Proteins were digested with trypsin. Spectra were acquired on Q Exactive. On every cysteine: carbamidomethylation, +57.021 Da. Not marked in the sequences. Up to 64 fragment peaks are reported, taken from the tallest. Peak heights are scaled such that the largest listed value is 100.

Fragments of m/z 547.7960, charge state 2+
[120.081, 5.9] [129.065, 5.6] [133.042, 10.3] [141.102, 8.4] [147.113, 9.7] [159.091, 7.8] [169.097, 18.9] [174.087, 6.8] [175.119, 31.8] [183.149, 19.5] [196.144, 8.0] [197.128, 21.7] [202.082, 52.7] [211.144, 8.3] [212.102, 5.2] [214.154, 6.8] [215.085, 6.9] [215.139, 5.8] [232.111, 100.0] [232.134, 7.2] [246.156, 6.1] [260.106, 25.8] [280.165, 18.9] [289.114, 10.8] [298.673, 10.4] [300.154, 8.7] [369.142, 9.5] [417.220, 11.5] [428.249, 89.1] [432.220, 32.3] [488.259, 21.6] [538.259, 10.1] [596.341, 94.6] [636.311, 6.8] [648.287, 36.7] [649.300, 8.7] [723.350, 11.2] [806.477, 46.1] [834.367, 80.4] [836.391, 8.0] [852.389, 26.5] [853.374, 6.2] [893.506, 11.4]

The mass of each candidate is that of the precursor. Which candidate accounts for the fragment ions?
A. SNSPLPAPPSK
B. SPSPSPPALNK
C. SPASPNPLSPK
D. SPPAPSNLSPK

A; SNSPLPAPPSK.

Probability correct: 99%
Peak annotations: 147.113 [y1], 428.249 [y4], 596.341 [y6], 298.673 [y6^2], 806.477 [y8], 893.506 [y9], 202.082 [b2], 289.114 [b3], 369.142 [b4-NH3], 174.087 [a2]
Further peaks fit a co-eluting peptide: CVWCAGQGR (2+), giving 175.119 [y1], 260.106 [b2], 417.220 [y4], 488.259 [y5], 648.287 [y6], 834.367 [y7]